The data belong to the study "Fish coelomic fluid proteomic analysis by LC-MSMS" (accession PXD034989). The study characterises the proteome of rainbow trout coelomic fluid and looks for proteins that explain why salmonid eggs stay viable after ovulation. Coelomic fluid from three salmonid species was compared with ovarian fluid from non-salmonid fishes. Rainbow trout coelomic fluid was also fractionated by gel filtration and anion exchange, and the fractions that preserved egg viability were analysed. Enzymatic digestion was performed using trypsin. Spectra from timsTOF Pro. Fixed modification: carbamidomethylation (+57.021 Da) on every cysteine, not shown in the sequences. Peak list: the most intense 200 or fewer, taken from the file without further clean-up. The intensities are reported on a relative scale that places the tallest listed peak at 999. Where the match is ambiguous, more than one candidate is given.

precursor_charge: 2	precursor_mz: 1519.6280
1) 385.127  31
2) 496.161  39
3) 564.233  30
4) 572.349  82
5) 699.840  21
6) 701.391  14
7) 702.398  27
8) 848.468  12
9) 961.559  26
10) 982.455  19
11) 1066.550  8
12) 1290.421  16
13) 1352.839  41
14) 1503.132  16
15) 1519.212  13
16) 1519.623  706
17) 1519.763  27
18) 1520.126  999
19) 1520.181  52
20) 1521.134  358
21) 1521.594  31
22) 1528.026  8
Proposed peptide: AEFESSDYSDDDDDANDWLFELQGVR
Assignment confidence: about even
Interpreted peaks: 564.233 -> b5+; 572.349 -> y5+; 701.391 -> y6+; 848.468 -> y7+; 961.559 -> y8+